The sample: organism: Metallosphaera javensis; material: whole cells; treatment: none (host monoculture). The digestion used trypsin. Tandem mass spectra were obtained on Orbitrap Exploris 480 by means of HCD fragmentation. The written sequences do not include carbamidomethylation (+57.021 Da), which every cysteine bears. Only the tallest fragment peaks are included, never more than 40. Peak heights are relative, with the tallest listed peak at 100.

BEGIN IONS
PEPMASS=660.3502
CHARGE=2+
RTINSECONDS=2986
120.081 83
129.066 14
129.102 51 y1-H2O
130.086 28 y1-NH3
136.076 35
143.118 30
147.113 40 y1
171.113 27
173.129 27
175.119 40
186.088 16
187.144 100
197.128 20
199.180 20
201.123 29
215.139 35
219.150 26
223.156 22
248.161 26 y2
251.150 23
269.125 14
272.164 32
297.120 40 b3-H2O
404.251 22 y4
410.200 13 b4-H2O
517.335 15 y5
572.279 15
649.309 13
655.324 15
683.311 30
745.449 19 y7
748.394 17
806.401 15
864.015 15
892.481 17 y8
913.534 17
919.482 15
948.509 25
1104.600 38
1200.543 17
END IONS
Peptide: EGQLM(+15.99)DIIGVTK [0.99]
Modified residues: oxidation on M5
Molecular formula: C56H98N14O20S
Precursor error: +4.2 ppm
Explained intensity: 25%
Precursor neutral mass: 1318.686 Da